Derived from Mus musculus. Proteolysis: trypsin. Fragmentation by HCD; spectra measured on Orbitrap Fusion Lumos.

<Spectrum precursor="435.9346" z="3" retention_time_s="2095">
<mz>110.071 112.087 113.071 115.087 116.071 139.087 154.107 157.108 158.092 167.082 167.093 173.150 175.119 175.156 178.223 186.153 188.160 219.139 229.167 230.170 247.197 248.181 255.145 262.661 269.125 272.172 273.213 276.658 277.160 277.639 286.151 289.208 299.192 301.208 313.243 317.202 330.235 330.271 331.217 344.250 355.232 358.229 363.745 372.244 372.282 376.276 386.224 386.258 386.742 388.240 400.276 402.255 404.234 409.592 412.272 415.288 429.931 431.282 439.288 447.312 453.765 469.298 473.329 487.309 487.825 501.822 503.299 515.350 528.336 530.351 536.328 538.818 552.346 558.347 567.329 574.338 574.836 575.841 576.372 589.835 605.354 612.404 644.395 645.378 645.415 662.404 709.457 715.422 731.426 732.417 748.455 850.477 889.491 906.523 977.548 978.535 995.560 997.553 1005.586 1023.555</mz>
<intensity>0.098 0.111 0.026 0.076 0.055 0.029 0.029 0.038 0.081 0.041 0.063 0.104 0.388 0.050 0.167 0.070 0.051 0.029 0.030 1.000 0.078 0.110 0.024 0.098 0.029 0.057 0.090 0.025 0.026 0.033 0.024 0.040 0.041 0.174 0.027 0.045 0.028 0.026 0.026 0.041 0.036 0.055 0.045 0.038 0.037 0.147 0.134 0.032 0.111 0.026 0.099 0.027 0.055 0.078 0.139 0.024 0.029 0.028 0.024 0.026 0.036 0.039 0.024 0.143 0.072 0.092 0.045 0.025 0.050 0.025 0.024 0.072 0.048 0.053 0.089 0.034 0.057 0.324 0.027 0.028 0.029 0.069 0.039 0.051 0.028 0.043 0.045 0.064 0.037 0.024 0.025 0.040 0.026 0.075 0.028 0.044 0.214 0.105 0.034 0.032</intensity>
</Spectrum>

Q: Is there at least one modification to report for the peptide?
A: Yes. Modification(s): a TMT 6/10/11-plex tag on the N-terminus and a TMT 6/10/11-plex tag on K6.

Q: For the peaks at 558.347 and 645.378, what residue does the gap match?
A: Spacing 87.031 -> serine (S), residue mass 87.032.

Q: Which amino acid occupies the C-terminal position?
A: Arginine, written R.

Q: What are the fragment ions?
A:
immonium R-NH3 112.09
y1-H2O+ 157.11
y1-NH3+ 158.09
y1+ 175.12
tag ion 230.17
a1+ 273.21
y2-H2O+ 286.15
b1+ 301.21
y3++ 331.22
a2+ 372.28
b2+ 400.28
prec-H2O+++ 429.93
y6++ 453.77
b3-H2O+ 469.30
b3+ 487.31
b6++ 501.82
y7++ 503.30
a4+ 530.35
b4+ 558.35
internal-SK[+229.1629]E 574.34
y3-NH3+ 644.40
b5+ 645.38
y4-NH3+ 731.43
y4+ 748.46
y6-NH3+ 889.49
y6+ 906.52
y7+ 1005.59

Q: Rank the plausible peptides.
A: [+229.1629]-AVSASK[+229.1629]ER
Probability correct: 99%

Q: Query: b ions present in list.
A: b1, b2, b3, b4, b5 and b6.

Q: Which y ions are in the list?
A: y1, y3, y4, y6 and y7.

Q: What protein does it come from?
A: Histone H1.5 (H1-5, P43276), residues 47 to 54; it is shared, with other genes numbering 1.

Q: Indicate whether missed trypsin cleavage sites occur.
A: 1 missed, following K6.